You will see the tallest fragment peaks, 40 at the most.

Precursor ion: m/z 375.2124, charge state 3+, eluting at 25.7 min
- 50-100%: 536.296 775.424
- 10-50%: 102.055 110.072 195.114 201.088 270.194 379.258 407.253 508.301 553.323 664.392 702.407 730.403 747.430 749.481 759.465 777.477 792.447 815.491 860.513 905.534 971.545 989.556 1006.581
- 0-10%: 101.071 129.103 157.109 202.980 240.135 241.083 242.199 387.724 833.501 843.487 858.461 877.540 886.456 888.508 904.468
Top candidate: RLHEKIQEA, 99%
Modifications: none
Calculated monoisotopic mass: 1122.6146 Da
Precursor error: +0.7 ppm
Backbone bonds with an ion: 6 of 8
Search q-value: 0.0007
Protein match: Surfeit locus protein 6 (SURF6, O75683)
Position in protein: 120-128
Taxon: Homo sapiens
Observed mass: 1122.615 Da
Fragment ions: 101.07 = imm. Q; 102.06 = imm. E; 110.07 = imm. H; 201.09 = y2-H2O; 242.20 = a2; 270.19 = b2; 379.26 = a3; 407.25 = b3; 508.30 = a4; 536.30 = b4; 664.39 = b5; 749.48 = a6; 759.47 = b6-H2O; 777.48 = b6; 877.54 = a7; 888.51 = b7-NH3; 905.53 = b7

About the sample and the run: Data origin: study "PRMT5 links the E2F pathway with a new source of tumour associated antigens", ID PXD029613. Organism: Homo sapiens. Immunopeptidomics of HLA class I peptides from HCT116 colon cancer cells treated with the PRMT5 inhibitor T1-44 or DMSO vehicle. The aim is to find retained-intron-derived peptides presented on MHC class I after PRMT5 inhibition. Experimental condition: strain: HCT116; material: colon cancer cells. No protease step here; the peptides were measured undigested. The mass spectrometer used for acquisition was Orbitrap Fusion Lumos.